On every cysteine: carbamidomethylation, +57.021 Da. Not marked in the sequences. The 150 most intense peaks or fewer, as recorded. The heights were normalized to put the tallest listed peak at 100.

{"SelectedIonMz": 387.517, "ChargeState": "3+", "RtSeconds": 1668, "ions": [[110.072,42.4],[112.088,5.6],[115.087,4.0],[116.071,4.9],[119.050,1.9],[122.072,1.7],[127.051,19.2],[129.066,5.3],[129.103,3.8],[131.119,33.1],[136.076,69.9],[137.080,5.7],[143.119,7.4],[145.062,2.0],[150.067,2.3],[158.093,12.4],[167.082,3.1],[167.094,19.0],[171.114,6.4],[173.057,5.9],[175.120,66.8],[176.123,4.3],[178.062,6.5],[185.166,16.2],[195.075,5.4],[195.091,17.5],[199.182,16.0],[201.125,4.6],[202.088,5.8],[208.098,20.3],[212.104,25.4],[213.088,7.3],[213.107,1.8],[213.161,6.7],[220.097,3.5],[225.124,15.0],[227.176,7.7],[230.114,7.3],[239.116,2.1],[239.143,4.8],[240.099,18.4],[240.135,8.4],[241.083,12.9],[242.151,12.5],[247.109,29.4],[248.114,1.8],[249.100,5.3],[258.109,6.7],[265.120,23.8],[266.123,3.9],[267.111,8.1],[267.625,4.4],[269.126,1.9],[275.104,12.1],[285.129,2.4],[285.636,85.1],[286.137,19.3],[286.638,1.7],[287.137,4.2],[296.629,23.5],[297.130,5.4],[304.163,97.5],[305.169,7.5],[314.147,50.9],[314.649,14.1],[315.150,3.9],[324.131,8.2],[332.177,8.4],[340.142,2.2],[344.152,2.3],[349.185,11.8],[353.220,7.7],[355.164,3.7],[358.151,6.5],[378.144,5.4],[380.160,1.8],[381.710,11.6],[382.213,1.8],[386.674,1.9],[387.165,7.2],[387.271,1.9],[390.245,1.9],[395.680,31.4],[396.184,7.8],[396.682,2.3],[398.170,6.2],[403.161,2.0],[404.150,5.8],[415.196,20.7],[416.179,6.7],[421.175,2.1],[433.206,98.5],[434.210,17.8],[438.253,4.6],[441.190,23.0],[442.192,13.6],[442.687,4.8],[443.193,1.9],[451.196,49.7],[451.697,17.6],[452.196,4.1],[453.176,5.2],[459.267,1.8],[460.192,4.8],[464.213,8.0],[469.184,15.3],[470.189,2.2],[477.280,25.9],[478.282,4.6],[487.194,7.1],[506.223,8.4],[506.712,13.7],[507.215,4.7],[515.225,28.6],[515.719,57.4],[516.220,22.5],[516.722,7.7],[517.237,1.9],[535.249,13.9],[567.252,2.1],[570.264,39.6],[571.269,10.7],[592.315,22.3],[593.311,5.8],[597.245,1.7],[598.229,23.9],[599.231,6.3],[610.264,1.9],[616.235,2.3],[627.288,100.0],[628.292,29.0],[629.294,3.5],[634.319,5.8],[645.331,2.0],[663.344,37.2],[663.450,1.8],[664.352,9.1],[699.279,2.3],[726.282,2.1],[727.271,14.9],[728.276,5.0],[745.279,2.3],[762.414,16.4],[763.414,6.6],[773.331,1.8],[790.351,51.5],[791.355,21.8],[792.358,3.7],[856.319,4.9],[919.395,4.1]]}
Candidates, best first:
1. LQEYGHEER (confident, 99%)
Theoretical neutral mass: 1159.5258 Da; Cleavages seen: 7 of 8; Protein's organism: Homo sapiens
Fragment assignments:
110.072 imm H
112.088 imm R-NH3
136.076 imm Y
137.080 imm Y 13C
158.093 y1-NH3
175.120 y1
176.123 y1 13C
225.124 b2-NH3
230.114 int. QE-CO
239.116 int. HE-CO
240.099 int. QE-H2O
242.151 b2
249.100 int. HE-H2O
258.109 int. QE
267.111 int. HE
285.636 y4(2+)
286.137 y4(2+) 13C
286.638 y4(2+) 13C2
287.137 y2-NH3
304.163 y2
305.169 y2 13C
314.147 y5(2+)
314.649 y5(2+) 13C
315.150 y5(2+) 13C2
324.131 int. GHE
358.151 int. YGH
395.680 y6(2+)
396.184 y6(2+) 13C
396.682 y6(2+) 13C2
403.161 int. QEY-H2O
415.196 y3-H2O
416.179 y3-NH3
421.175 int. QEY
433.206 y3
434.210 y3 13C
451.196 y7-H2O(2+)
451.697 y7-H2O(2+) 13C
452.196 y7-H2O(2+) 13C2
453.176 int. GHEE
487.194 int. EYGH
515.225 y8-H2O(2+)
515.719 y8-NH3(2+)
516.220 y8-NH3(2+) 13C
516.722 y8-NH3(2+) 13C2
517.237 b4-NH3
570.264 y4
571.269 y4 13C
610.264 y5-NH3
627.288 y5
628.292 y5 13C
629.294 y5 13C2
773.331 y6-NH3
790.351 y6
791.355 y6 13C
792.358 y6 13C2
919.395 y7

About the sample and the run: The sample was sourced from Homo sapiens. Acquired with HCD fragmentation.